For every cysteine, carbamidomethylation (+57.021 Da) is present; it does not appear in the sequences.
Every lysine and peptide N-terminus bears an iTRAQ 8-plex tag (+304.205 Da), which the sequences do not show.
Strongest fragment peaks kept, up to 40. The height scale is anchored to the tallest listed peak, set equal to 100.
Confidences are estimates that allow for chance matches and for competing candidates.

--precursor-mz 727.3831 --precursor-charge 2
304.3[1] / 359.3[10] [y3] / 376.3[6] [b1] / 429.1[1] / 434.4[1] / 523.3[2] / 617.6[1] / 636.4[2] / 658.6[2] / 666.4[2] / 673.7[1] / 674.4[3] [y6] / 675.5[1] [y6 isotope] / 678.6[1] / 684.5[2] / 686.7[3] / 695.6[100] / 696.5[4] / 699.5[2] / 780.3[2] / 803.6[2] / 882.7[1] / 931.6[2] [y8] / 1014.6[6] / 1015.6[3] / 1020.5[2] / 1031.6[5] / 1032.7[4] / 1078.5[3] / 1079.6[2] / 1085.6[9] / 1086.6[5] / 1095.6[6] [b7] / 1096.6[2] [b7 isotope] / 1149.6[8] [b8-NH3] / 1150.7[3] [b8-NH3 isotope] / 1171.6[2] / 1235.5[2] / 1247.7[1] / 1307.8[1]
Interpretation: AM[+15.9949]QETVDALR
Estimated probability: 0.90
Alternative assignments: none
Formula: C53[13C]7H104N17[15N]O21S; Theoretical neutral mass: 1452.7549 Da; Backbone bonds with an ion: 4 of 9; Precursor neutral mass: 1452.752 Da

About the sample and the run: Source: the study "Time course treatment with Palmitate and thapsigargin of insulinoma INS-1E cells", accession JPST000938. Organism: Rattus rattus. Sample conditions: material: INS-1E insulinoma cells; strain: INS-1E. Enzymatic digestion was performed using trypsin. The instrument was LTQ Orbitrap Velos, and the fragmentation method was CID. Fragment tolerance: 0.5 m/z.